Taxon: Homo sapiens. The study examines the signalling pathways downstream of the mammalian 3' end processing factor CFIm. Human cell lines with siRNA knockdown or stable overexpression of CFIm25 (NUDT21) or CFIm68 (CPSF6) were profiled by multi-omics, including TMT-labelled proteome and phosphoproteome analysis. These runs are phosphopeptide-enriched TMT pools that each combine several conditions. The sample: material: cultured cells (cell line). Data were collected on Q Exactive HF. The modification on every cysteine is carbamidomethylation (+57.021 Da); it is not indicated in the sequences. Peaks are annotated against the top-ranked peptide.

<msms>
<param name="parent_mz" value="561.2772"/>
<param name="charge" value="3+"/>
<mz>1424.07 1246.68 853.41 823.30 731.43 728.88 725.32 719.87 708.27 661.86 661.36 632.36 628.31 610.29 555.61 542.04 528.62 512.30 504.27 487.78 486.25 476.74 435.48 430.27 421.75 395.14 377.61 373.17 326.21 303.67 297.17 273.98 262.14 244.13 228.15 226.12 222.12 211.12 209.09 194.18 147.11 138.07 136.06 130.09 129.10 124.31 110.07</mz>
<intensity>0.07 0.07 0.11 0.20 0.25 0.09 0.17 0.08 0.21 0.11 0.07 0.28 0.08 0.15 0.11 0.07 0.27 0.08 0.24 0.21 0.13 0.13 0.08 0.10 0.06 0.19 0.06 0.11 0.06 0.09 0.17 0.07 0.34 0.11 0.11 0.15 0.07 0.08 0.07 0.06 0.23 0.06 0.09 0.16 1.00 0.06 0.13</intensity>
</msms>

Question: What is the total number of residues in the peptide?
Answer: The peptide is 14 residues long.

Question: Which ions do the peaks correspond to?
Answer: 147.11: y1+ +K, 262.14: y2+ +D, 504.27: y4+ +IE, 632.36: y5+ +K, 731.43: y6+ +V, 430.27: y7++ +K, 487.78: y8++ +D, 228.15: b2+ +AR, 395.14: b3+ +S[Phospho], 708.27: b6+ +PTD, 823.30: b7+ +D, 129.10: y1-H2O+, 130.09: y1-NH3+, 244.13: y2-H2O+, 373.17: y3-H2O+, 486.25: y4-H2O+, 421.75: y7-NH3++, 211.12: b2-NH3+, 297.17: b3-H3PO4+, 610.29: b6-H3PO4+, 725.32: b7-H3PO4+, 853.41: b8-H3PO4+, 476.74: b9-H3PO4++, 661.86: b12-H3PO4++, 528.62: p-H3PO4+++

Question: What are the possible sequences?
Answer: ARS[Phospho]PTDDKVKIEDK 98%

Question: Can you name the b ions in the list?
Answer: b2, b3, b6 and b7.

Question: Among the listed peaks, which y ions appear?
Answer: y1, y2, y4, y5, y6, y7 and y8.

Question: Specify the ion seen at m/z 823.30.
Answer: Peak at m/z 823.30, assigned b7+: the first 7 residues (ARSPTDD), charge 1+.